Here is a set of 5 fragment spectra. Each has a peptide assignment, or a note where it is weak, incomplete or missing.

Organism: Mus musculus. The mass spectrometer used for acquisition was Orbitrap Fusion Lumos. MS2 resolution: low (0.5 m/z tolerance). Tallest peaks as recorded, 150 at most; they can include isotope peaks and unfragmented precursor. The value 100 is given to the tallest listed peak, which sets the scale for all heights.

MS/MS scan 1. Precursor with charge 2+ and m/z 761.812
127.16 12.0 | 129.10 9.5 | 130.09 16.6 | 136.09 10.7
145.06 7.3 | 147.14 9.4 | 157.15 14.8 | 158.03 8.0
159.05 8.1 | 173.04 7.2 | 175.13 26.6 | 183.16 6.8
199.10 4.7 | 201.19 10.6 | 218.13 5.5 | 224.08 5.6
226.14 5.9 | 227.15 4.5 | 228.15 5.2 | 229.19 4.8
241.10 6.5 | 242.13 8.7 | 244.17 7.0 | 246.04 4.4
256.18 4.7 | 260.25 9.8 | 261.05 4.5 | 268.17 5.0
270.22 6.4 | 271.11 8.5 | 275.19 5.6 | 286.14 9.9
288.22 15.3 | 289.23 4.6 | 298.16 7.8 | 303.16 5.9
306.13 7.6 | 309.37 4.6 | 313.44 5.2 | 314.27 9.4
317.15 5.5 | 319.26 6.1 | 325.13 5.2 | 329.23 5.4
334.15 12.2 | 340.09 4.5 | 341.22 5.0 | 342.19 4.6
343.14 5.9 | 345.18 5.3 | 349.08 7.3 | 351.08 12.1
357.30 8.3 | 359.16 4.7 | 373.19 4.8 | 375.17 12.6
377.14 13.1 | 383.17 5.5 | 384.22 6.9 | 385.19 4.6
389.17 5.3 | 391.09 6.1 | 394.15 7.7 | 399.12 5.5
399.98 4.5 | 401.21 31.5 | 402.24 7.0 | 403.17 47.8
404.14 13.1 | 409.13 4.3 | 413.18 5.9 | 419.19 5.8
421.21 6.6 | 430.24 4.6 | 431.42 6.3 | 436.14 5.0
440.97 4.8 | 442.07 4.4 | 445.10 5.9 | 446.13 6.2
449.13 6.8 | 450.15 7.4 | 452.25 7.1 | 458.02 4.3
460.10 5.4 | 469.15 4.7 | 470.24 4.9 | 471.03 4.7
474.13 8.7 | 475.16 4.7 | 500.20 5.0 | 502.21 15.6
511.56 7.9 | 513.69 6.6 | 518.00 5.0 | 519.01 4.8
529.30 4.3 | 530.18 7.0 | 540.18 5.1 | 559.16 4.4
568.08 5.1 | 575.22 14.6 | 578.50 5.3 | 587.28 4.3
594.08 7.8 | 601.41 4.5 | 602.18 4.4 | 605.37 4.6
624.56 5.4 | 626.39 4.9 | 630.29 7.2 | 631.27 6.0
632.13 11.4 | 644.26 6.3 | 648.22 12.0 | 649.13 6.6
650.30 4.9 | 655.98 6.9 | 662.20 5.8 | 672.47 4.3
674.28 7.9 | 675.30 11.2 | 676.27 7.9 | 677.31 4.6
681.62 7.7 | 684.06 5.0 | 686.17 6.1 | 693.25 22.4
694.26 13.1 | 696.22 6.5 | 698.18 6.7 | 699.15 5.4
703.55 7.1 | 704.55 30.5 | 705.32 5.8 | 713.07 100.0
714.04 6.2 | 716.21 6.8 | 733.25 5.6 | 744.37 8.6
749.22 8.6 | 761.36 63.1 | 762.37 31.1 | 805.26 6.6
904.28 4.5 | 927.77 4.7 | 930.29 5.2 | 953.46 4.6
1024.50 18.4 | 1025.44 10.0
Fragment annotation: no ion series assigned
Shortlist: unknown
Measured neutral mass: 1521.609 Da

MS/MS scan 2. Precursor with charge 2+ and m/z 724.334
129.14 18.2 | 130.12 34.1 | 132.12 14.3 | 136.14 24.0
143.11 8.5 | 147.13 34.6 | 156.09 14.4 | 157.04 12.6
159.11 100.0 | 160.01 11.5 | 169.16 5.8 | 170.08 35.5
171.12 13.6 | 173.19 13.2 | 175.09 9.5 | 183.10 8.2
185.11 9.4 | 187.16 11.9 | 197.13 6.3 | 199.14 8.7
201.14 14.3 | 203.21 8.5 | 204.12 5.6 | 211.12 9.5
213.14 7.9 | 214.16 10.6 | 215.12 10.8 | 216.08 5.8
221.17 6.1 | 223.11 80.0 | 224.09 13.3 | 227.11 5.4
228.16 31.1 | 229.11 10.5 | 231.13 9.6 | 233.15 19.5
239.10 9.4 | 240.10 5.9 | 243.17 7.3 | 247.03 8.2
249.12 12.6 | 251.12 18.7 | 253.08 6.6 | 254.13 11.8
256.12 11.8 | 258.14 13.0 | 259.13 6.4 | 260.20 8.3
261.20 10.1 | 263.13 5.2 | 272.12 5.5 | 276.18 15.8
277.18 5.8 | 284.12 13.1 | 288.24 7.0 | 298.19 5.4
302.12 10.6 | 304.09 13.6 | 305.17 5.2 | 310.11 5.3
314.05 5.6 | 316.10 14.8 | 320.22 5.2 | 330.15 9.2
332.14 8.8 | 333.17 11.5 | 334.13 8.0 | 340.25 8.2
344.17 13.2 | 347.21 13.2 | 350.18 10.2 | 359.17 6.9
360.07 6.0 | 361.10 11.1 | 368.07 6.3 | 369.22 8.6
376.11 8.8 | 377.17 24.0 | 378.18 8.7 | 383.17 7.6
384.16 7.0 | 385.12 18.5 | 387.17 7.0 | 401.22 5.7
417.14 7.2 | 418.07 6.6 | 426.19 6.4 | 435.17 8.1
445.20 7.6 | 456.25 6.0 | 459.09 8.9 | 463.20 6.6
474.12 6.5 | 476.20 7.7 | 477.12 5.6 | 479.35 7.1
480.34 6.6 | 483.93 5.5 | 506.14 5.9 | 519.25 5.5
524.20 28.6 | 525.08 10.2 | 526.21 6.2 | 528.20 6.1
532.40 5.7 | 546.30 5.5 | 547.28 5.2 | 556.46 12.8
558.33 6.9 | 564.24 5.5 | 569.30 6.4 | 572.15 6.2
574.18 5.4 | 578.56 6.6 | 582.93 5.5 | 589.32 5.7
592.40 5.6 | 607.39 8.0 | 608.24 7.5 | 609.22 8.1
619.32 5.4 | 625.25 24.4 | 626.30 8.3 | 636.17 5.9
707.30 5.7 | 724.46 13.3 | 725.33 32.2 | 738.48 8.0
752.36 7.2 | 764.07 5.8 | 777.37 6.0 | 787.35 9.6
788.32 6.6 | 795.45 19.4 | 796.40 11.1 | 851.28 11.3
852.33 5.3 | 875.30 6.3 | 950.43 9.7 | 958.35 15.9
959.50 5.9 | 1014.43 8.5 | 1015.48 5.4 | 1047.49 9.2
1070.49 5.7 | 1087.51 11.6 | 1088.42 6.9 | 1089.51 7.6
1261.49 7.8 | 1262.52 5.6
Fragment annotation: no ion series assigned
Shortlist: unassigned
Measured neutral mass: 1446.653 Da

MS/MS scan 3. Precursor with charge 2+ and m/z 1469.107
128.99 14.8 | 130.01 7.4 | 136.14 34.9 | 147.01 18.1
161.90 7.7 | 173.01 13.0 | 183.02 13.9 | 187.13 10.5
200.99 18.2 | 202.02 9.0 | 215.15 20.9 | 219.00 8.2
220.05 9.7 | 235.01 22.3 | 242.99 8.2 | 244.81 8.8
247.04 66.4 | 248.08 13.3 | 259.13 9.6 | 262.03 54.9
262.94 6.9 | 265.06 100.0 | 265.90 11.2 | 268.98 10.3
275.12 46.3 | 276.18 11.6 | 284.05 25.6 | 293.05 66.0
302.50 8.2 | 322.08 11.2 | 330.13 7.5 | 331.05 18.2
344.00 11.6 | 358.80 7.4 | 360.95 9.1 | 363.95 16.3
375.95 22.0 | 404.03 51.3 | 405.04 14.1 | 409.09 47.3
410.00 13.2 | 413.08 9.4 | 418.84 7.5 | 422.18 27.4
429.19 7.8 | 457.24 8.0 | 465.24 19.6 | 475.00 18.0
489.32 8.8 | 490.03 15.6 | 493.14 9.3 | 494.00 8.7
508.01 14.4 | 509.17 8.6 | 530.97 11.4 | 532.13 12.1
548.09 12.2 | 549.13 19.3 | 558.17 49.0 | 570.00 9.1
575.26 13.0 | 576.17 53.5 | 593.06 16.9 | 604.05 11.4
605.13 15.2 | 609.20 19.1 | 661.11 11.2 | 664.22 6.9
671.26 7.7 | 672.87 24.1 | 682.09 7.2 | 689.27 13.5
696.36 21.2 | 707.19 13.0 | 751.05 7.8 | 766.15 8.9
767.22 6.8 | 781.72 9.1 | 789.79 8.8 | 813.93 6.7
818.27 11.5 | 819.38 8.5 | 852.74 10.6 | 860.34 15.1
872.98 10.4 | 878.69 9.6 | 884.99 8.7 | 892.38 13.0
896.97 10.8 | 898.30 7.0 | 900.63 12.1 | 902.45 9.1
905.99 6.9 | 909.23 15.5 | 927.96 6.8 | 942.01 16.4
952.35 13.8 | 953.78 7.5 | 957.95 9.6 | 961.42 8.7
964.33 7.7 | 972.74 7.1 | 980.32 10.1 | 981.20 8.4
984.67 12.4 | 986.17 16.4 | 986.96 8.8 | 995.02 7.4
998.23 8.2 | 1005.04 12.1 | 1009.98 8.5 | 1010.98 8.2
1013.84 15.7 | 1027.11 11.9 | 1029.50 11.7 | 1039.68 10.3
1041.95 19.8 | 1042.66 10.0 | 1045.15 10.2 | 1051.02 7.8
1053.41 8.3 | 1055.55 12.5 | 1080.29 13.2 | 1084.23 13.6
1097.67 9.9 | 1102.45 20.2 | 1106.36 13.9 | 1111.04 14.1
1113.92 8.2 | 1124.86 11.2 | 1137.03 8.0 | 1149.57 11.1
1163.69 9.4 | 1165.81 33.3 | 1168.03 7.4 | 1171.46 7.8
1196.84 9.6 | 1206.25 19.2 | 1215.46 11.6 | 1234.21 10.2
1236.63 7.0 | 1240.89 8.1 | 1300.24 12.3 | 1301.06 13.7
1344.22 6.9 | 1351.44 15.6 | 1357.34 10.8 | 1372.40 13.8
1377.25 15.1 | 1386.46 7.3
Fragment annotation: no ion series assigned
Shortlist: unidentified
Measured neutral mass: 2936.199 Da

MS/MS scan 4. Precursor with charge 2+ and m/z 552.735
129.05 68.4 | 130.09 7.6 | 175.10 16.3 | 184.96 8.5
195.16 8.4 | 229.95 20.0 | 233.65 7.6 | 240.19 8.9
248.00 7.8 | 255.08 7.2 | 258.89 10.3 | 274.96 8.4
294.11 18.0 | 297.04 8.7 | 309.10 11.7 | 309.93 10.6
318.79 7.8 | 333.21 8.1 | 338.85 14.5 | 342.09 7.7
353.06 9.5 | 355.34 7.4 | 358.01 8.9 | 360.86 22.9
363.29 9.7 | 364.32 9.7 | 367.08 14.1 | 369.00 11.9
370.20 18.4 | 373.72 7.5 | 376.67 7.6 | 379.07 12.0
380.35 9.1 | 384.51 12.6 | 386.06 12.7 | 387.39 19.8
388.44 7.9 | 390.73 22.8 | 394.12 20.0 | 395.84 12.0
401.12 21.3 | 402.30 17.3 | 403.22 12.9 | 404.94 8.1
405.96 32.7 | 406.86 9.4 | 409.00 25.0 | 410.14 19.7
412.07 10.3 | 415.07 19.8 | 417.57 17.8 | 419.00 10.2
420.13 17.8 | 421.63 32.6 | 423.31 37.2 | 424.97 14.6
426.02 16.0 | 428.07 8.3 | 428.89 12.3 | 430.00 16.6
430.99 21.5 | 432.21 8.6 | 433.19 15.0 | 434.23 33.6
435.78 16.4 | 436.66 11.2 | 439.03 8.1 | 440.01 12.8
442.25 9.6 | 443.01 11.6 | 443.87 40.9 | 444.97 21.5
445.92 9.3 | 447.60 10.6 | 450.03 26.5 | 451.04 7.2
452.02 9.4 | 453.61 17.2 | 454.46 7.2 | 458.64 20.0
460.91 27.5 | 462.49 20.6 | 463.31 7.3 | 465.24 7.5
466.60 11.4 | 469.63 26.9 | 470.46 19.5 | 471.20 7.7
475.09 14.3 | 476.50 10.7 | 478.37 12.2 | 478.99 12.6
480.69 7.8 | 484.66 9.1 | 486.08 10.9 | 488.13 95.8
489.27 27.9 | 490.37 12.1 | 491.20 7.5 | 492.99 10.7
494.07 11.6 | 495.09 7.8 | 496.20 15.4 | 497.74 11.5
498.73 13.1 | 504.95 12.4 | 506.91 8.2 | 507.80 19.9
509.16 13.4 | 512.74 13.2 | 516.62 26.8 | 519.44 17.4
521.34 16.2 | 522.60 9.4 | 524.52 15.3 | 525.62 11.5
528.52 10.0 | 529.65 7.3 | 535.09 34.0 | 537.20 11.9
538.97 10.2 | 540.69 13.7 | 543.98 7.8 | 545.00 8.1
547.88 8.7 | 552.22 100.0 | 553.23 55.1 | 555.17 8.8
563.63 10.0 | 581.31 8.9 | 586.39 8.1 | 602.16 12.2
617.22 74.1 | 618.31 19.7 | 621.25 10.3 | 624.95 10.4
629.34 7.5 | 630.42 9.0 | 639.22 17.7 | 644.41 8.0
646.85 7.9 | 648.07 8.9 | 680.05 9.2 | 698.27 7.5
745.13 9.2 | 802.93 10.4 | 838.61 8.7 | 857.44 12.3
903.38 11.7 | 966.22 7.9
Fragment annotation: no ion series assigned
Shortlist: not identified
Measured neutral mass: 1103.455 Da

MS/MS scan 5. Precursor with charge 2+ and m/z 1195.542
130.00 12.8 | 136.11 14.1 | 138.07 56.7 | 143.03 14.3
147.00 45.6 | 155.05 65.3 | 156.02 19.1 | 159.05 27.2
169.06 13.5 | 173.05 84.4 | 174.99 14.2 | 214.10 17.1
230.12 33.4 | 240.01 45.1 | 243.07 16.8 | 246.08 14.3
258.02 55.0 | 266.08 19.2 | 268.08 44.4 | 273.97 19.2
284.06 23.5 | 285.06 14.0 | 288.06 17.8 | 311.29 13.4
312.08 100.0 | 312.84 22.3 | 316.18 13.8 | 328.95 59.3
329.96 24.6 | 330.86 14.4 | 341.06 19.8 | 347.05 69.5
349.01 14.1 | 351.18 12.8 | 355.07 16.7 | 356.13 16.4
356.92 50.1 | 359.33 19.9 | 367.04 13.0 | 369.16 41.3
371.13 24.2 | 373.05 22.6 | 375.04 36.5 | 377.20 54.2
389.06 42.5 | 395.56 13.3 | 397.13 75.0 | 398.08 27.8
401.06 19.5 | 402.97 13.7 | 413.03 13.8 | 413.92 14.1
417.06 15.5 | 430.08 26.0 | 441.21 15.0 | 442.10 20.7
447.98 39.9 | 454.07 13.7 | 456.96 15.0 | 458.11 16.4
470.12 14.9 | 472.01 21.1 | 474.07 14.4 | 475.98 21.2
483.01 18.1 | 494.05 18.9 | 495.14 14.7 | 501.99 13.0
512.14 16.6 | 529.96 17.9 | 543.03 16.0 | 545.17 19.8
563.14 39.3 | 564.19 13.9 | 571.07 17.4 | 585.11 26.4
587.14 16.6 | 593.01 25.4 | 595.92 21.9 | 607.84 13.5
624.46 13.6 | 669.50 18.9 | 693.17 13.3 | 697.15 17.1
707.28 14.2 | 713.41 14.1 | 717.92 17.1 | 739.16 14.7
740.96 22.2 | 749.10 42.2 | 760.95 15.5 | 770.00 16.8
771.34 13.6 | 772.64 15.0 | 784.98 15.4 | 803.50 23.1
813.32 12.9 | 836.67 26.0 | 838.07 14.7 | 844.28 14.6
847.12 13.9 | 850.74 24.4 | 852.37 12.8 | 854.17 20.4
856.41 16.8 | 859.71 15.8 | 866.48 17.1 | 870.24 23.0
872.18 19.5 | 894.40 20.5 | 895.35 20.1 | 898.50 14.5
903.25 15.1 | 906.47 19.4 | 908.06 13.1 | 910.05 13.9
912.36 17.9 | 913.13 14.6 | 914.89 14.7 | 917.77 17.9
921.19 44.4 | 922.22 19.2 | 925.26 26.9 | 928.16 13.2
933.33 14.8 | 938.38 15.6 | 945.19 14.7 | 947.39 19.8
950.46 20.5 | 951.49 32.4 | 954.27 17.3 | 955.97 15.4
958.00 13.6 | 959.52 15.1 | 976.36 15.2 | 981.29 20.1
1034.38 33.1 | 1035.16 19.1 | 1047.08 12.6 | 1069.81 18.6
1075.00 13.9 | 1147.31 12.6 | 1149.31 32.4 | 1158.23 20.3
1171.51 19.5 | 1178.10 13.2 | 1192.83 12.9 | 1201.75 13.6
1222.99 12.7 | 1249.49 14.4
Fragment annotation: no ion series assigned
Shortlist: not identified
Measured neutral mass: 2389.069 Da